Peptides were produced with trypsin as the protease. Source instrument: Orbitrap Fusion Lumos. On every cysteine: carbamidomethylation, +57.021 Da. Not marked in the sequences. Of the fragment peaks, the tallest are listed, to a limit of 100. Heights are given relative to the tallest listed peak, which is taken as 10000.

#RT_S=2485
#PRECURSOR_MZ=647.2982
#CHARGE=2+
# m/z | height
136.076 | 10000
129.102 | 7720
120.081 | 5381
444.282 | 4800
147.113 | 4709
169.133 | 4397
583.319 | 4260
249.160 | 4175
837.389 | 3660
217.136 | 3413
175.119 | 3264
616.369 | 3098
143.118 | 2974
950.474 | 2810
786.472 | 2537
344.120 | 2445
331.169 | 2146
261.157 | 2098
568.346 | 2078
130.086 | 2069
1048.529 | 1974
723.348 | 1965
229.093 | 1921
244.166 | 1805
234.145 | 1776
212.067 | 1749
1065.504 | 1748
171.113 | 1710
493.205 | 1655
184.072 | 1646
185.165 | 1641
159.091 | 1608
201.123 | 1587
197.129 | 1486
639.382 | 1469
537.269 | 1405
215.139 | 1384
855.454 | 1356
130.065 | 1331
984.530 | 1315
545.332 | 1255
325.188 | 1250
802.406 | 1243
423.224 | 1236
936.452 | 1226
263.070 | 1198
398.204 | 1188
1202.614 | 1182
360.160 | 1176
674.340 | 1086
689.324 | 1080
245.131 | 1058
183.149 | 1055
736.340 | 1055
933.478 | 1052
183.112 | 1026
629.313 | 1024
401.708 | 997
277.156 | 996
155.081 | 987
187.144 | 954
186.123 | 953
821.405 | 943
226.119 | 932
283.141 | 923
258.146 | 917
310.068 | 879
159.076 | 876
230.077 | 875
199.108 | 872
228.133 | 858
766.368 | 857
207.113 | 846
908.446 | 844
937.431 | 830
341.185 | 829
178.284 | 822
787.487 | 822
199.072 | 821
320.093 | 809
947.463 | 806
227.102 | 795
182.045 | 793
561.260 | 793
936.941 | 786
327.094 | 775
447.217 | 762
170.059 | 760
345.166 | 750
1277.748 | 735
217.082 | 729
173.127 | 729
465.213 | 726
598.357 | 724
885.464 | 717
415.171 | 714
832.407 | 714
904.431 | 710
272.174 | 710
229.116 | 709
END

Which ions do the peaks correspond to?
147.113 (y1 +K) | 423.224 (y3 +FE) | 537.269 (y4 +N) | 723.348 (y5 +W) | 837.389 (y6 +N) | 950.474 (y7 +I) | 1065.504 (y8 +D) | 229.093 (b2 +NN) | 344.120 (b3 +D) | 129.102 (y1-H2O) | 130.086 (y1-NH3) | 258.146 (y2-H2O) | 212.067 (b2-NH3) | 327.094 (b3-NH3) | 415.171 (int(NWN)) | 120.081 (imm(F)) | 159.091 (imm(W))

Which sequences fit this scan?
NNDINWNFEK, secure, 99%